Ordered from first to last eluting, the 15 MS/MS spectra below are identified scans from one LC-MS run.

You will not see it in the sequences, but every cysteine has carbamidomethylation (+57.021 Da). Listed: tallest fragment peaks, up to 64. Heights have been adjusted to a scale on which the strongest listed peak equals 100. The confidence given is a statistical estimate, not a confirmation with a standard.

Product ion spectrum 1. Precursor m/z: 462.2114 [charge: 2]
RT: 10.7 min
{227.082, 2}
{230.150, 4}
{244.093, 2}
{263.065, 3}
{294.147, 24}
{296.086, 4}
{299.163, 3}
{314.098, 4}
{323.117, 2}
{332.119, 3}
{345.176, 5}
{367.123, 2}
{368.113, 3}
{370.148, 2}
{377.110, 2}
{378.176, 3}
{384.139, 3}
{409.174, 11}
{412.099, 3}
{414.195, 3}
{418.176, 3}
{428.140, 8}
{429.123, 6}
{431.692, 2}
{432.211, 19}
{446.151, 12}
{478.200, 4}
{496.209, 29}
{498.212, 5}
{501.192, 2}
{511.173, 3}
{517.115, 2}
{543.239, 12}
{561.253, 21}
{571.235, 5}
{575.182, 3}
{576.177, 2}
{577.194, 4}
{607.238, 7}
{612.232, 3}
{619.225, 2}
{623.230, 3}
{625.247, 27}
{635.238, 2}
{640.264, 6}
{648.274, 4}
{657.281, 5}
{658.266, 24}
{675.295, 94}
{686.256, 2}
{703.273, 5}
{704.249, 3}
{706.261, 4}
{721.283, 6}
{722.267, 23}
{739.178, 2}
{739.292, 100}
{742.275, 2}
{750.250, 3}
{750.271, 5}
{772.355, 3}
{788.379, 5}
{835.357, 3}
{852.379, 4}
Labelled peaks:
294.147: y2+
409.174: y3+
496.209: y4+
625.247: y5+
739.292: y6+
370.148: y6++
852.379: y7+
230.150: y2-CH4SO+
345.176: y3-CH4SO+
478.200: y4-H2O+
561.253: y5-CH4SO+
607.238: y5-H2O+
675.295: y6-CH4SO+
721.283: y6-H2O+
722.267: y6-NH3+
788.379: y7-CH4SO+
418.176: y7-NH3++
244.093: internal NE
446.151: internal NESD
First choice: AINESDM[+15.9949]K, 99%

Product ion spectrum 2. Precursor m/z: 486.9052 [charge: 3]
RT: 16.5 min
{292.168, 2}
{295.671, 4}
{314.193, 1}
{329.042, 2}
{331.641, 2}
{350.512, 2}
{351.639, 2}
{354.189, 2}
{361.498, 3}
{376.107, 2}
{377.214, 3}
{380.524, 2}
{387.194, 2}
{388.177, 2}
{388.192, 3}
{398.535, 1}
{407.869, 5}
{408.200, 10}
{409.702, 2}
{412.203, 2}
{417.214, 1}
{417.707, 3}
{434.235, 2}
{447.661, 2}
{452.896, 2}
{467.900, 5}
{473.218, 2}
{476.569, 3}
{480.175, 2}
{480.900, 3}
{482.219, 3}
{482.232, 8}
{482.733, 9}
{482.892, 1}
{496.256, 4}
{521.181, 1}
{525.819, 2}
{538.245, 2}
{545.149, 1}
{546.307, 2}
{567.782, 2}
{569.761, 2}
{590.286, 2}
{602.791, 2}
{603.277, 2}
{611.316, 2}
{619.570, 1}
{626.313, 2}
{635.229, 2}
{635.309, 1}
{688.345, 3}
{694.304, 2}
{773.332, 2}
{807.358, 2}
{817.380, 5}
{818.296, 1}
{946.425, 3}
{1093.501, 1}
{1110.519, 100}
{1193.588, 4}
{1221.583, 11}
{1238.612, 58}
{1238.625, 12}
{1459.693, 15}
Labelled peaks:
377.214: y3+
434.235: y4+
295.671: y5++
417.707: y7++
482.232: y8++
1110.519: y9+
1238.612: y10+
467.900: y11+++
496.256: b4+
817.380: y7-NH3+
946.425: y8-NH3+
473.218: y8-H2O++
1093.501: y9-NH3+
1221.583: y10-NH3+
480.900: precursor-H2O+++
292.168: internal YK
482.733: y8++ isotope
First choice: GYKFEEDRGTTR, 99%

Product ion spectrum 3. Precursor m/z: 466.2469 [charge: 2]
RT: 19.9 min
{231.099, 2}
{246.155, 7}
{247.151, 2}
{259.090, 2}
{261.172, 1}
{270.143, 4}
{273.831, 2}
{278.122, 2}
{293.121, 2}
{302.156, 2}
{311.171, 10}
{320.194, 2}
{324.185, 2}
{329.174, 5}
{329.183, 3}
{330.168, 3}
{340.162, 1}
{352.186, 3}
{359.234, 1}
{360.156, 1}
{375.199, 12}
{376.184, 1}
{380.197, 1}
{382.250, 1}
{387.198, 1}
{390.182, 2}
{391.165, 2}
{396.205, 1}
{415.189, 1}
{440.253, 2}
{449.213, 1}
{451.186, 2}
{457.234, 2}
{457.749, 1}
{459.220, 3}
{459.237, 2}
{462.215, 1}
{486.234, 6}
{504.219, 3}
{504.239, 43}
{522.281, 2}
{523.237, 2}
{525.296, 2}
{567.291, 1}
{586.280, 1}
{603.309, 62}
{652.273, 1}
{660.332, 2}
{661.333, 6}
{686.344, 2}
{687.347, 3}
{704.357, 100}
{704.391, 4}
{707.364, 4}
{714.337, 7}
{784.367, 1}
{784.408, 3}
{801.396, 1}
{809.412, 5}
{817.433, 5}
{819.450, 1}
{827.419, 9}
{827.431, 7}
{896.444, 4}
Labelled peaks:
246.155: y2+
375.199: y3+
504.239: y4+
603.309: y5+
302.156: y5++
704.357: y6+
817.433: y7+
329.183: b3+
686.344: b6+
486.234: y4-H2O+
586.280: y5-NH3+
311.171: b3-H2O+
457.234: precursor-H2O++
231.099: internal EE-CO
259.090: internal EE
330.168: internal TVE
First choice: NLTVEEAR, 99%

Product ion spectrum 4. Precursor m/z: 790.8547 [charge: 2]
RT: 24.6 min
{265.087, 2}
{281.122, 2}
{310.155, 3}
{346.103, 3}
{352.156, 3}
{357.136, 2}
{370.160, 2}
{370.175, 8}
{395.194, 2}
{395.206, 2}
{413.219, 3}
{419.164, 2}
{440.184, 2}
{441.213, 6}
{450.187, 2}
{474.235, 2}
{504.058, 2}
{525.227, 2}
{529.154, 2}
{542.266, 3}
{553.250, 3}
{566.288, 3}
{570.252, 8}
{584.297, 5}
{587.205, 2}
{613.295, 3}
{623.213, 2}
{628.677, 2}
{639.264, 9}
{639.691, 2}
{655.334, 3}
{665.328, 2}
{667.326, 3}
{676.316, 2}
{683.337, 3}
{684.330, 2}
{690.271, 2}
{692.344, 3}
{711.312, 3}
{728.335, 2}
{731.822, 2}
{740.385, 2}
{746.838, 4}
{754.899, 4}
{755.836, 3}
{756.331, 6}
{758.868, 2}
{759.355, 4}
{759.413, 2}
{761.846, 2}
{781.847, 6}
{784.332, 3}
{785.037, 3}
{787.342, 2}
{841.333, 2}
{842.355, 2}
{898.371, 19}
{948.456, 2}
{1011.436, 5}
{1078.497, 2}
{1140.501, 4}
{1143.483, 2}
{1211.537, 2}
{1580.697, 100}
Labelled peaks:
639.264: y5+
841.333: y7+
898.371: y8+
1011.436: y9+
1140.501: y10+
1211.537: y11+
370.175: b4+
441.213: b5+
570.252: b6+
683.337: b7+
352.156: b4-H2O+
665.328: b7-H2O+
413.219: a5+
781.847: precursor-H2O++
1580.697: precursor+
First choice: APNSAELGMAEM[+15.9949]SEK, 85%; else APNSAELGM[+15.9949]AEMSEK, 5%
The site of the modification is ambiguous.

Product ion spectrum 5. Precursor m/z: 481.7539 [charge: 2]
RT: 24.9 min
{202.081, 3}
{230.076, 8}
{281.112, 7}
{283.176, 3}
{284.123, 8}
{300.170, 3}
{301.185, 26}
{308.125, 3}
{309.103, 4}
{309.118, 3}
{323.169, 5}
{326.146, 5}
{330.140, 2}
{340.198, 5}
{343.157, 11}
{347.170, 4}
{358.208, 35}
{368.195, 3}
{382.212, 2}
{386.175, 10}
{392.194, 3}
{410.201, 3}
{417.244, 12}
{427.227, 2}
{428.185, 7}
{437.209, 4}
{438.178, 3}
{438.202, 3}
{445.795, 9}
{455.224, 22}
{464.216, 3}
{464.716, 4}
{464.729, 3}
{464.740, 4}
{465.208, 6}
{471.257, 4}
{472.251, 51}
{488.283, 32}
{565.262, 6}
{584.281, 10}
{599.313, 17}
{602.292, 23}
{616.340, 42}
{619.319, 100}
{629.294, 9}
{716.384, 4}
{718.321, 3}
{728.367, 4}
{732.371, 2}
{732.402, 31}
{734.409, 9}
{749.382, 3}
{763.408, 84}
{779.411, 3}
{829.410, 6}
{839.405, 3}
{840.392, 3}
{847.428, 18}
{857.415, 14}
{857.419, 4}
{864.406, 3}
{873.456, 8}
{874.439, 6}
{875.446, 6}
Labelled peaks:
417.244: y3+
488.283: y4+
616.340: y5+
763.408: y6+
382.212: y6++
347.170: b3+
471.257: y4-NH3+
599.313: y5-NH3+
873.456: y7-H2O+
874.439: y7-NH3+
330.140: b3-NH3+
875.446: y7-NH3+ isotope
First choice: AQFQALER, 98%
Looks chimeric with: NDIFNGPGK (2+, m/z 481.24): b2+ 230.076, y3+ 301.185, y4+ 358.208, y5+ 472.251, y6+ 619.319, y7+ 732.402, y8+ 847.428

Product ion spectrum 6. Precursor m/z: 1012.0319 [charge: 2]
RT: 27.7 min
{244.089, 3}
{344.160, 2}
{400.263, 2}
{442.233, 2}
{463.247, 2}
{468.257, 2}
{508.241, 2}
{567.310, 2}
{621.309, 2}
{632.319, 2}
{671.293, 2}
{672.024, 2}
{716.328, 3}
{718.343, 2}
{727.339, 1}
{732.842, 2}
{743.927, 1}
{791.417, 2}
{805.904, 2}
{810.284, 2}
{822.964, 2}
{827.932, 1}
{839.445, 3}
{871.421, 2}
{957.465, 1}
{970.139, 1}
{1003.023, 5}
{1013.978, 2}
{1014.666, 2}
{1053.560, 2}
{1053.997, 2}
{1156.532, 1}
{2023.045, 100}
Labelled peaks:
400.263: y3+
1053.560: y9+
791.417: y15++
442.233: b4+
871.421: b9+
1156.532: b12+
1003.023: precursor-H2O++
2023.045: precursor+
First choice: VNEVEGSGVVGEQPELKPR, 90%

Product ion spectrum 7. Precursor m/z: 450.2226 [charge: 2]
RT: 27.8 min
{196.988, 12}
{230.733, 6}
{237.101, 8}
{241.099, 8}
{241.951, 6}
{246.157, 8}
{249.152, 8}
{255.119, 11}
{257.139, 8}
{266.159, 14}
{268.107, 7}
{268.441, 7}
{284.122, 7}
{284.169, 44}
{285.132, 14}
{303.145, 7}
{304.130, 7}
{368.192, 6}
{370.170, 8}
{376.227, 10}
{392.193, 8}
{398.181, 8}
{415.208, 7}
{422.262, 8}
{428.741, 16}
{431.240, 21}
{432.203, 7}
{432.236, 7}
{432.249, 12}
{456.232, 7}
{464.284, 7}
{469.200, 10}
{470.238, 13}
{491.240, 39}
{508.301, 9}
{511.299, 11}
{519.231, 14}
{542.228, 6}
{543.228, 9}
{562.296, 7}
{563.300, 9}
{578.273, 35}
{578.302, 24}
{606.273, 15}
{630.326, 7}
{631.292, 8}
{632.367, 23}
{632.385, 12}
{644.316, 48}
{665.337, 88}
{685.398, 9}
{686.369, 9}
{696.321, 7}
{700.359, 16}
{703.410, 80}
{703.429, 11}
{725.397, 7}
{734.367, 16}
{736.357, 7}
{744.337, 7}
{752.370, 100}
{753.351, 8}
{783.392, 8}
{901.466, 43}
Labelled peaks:
284.169: y2+
431.240: y3+
578.302: y4+
665.337: y5+
752.370: y6+
469.200: b4+
266.159: y2-H2O+
734.367: y6-H2O+
304.130: b3-H2O+
432.203: internal FFH
519.231: internal SFFH
First choice: FSSFFHK, 99%

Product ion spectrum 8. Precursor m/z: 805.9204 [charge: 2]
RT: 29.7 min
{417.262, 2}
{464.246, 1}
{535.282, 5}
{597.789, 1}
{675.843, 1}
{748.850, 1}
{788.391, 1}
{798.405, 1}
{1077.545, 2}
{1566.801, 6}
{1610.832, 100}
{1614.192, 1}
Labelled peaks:
464.246: y4+
535.282: y5+
597.789: y11++
675.843: y12++
417.262: b3+
1610.832: precursor+
First choice: LFRPFTQADASTTR, 90%

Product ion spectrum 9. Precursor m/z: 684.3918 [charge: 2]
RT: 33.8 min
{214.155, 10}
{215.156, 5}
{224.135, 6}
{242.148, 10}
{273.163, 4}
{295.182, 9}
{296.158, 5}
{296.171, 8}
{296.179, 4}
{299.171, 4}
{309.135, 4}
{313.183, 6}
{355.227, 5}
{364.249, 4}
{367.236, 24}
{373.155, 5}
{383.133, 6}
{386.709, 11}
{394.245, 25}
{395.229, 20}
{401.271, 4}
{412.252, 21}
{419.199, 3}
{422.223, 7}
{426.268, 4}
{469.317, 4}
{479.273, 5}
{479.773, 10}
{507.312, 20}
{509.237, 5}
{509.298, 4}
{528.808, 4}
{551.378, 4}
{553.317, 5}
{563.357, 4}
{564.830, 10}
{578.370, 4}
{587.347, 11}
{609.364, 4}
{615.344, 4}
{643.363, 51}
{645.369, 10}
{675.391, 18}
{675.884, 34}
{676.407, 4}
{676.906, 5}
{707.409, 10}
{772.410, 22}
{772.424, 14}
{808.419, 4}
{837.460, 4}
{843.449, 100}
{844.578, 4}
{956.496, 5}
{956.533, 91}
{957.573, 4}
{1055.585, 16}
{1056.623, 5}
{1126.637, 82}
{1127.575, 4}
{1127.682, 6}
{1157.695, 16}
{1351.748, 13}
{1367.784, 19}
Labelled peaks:
643.363: y5+
772.410: y6+
386.709: y6++
843.449: y7+
422.223: y7++
956.533: y8+
1055.585: y9+
1126.637: y10+
242.148: b2+
313.183: b3+
412.252: b4+
224.135: b2-H2O+
295.182: b3-H2O+
296.158: b3-NH3+
394.245: b4-H2O+
395.229: b4-NH3+
578.370: b6-H2O+
707.409: b7-H2O+
214.155: a2+
675.391: precursor-H2O++
675.884: precursor-NH3++
First choice: QIAVIAEGWKPR, 99%

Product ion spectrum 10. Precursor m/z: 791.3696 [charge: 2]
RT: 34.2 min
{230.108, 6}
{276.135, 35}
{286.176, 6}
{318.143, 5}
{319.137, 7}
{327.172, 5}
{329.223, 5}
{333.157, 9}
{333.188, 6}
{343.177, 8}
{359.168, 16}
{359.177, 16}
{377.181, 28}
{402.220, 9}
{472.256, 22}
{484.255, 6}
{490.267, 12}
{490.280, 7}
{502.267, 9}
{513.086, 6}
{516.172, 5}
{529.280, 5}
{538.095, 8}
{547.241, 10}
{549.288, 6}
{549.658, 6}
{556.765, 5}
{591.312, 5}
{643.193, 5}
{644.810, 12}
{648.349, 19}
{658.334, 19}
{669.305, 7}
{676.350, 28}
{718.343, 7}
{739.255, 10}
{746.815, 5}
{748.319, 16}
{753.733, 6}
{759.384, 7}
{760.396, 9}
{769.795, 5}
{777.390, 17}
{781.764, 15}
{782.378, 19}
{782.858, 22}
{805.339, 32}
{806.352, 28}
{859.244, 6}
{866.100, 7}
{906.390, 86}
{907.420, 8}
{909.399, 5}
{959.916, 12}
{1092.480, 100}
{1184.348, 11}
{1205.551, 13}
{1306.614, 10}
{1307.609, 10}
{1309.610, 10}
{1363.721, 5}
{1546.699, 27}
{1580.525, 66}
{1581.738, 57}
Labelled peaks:
333.188: y3+
748.319: y7+
805.339: y8+
906.390: y9+
1092.480: y10+
1205.551: y11+
1306.614: y12+
276.135: b2+
377.181: b3+
490.267: b4+
676.350: b5+
777.390: b6+
644.810: y12-H2O++
359.168: b3-H2O+
472.256: b4-H2O+
658.334: b5-H2O+
759.384: b6-H2O+
648.349: a5+
782.378: precursor-H2O++
782.858: precursor-NH3++
1581.738: precursor+
502.267: internal TLWT
529.280: internal QTLW
1307.609: y12+ isotope
First choice: FQTLWTGGNEDSAR, 99%

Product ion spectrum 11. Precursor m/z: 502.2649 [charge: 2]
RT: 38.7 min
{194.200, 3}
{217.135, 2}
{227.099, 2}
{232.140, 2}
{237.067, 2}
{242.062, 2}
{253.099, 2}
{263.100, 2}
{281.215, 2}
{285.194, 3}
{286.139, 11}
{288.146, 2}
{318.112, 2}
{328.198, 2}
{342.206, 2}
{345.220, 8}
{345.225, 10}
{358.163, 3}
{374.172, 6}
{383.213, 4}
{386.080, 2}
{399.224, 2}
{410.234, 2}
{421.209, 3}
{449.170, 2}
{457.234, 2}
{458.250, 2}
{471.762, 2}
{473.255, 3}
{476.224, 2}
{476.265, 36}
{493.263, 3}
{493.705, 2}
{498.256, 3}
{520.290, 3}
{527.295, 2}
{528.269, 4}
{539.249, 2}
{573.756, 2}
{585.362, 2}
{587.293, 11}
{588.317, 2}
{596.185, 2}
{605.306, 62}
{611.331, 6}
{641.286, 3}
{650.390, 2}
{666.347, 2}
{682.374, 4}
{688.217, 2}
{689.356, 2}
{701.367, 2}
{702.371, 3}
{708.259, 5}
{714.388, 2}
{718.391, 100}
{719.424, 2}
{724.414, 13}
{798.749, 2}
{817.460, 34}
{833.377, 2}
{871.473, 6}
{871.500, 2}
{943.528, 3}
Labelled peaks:
232.140: y2+
345.225: y3+
476.265: y4+
605.306: y5+
718.391: y6+
817.460: y7+
286.139: b3+
399.224: b4+
528.269: b5+
328.198: y3-NH3+
587.293: y5-H2O+
701.367: y6-NH3+
871.473: y8-NH3+
493.263: precursor-H2O++
374.172: internal LEM
First choice: DAVLEMLGR, 99%

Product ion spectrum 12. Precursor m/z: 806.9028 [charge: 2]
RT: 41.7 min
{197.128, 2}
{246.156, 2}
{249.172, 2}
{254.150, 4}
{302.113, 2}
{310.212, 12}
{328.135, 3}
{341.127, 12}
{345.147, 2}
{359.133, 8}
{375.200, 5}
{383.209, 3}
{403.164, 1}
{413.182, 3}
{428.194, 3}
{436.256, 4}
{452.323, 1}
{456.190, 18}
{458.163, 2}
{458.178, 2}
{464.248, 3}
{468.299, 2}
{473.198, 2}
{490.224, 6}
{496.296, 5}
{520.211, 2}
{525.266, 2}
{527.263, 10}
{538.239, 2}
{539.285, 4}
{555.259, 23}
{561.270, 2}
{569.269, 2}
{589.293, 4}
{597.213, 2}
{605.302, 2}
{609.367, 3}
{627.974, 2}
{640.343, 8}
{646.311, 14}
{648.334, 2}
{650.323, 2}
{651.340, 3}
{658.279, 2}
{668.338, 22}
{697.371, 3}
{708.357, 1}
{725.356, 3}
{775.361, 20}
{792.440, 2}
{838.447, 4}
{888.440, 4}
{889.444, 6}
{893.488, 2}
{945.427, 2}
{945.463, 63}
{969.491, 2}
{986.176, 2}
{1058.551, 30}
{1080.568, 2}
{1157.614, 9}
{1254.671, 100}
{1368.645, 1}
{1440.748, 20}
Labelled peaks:
246.156: y2+
375.200: y3+
490.224: y4+
589.293: y5+
646.311: y6+
775.361: y7+
888.440: y8+
945.463: y9+
1058.551: y10+
1157.614: y11+
1254.671: y12+
1440.748: y13+
359.133: b3+
456.190: b4+
555.259: b5+
668.338: b6+
725.356: b7+
838.447: b8+
473.198: y4-NH3+
341.127: b3-H2O+
650.323: b6-H2O+
428.194: a4+
527.263: a5+
640.343: a6+
697.371: a7+
197.128: internal PV
302.113: internal DW
310.212: internal PVI
383.209: internal WPV
First choice: GDWPVIGLEGVDEAR, 99%

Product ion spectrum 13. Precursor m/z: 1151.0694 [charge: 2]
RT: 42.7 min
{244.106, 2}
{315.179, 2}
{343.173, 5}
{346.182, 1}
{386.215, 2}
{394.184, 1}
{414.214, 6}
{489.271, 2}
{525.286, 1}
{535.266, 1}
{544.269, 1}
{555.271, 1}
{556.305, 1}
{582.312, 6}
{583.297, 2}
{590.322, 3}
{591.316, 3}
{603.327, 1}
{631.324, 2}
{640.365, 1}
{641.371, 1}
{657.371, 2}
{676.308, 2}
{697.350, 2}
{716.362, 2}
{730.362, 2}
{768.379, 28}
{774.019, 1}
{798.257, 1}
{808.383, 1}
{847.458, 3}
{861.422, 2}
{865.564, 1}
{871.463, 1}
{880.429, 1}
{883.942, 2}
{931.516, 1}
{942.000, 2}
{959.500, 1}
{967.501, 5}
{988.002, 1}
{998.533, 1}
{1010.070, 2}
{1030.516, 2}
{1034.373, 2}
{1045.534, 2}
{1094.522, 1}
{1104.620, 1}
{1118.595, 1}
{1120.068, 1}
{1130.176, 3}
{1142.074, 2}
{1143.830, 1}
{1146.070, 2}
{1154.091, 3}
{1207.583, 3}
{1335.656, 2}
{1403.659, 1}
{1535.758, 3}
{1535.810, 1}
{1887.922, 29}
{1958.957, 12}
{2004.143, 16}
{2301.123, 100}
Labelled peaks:
489.271: y4+
590.322: y5+
1207.583: y11+
1335.656: y12+
1887.922: y17+
1958.957: y18+
244.106: b2+
343.173: b3+
414.214: b4+
582.312: b6+
768.379: b7+
1094.522: b10+
315.179: a3+
386.215: a4+
1142.074: precursor-H2O++
2301.123: precursor+
First choice: GWVAPAWPTQYGGPGWTSVQR, 90%

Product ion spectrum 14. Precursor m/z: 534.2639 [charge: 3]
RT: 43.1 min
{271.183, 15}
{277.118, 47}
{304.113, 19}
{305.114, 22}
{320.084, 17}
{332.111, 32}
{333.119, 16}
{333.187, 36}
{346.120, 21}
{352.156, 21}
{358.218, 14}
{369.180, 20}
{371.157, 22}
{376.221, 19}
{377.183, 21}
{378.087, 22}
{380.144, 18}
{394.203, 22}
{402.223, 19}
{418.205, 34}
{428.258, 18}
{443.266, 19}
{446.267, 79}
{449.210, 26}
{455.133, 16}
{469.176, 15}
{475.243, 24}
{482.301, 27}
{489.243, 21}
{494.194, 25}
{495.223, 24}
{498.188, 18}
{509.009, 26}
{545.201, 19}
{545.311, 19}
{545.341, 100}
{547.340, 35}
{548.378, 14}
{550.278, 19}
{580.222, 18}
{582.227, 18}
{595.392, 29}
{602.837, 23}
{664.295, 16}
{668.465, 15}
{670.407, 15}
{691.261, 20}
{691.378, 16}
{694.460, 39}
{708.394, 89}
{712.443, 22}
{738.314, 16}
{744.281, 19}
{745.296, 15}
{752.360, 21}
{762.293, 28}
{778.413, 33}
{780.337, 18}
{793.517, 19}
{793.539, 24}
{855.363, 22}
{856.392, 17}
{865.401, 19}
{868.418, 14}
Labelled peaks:
333.187: y3+
446.267: y4+
545.341: y5+
708.394: y6+
346.120: b3+
580.222: b5+
428.258: y4-H2O+
691.378: y6-NH3+
691.261: b6-H2O+
762.293: b7-H2O+
304.113: internal SES
376.221: internal LYV
First choice: ESESFEALYVLASR, 85%; else EAESFESLYVLASR, 5%
Another sequence also explains some of the peaks.

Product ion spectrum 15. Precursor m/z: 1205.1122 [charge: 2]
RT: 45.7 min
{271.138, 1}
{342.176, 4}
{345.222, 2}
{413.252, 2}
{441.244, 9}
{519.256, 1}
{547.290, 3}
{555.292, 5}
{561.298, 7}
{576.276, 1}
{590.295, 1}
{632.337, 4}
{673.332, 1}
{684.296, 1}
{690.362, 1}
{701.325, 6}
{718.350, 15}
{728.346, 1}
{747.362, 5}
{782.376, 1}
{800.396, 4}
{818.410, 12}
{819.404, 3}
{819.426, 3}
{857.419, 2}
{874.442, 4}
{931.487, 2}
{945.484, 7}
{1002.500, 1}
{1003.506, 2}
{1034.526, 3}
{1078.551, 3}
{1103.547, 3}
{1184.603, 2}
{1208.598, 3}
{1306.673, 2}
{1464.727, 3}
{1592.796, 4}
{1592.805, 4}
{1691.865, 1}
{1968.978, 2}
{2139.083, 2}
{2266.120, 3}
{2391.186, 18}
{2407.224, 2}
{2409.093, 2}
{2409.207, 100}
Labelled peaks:
345.222: y3+
561.298: y5+
632.337: y6+
747.362: y7+
818.410: y8+
931.487: y9+
1078.551: y10+
1306.673: y12+
1464.727: y14+
1592.796: y16+
1691.865: y17+
1968.978: y19+
1034.526: y20++
2139.083: y21+
271.138: b3+
342.176: b4+
441.244: b5+
555.292: b6+
718.350: b7+
874.442: b9+
945.484: b10+
1002.500: b11+
1103.547: b12+
701.325: b7-NH3+
800.396: b8-NH3+
857.419: b9-NH3+
1184.603: b13-H2O+
413.252: a5+
2409.207: precursor+
First choice: AAQAVNYVGAGTVEFIADASEGLR, 99%

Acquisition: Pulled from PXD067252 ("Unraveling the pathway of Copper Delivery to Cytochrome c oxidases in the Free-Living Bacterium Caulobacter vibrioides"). Species of origin: Caulobacter vibrioides NA1000. Sample conditions: strain: NA1000; material: whole cells. The protease here was trypsin. The instrument used was timsTOF Pro.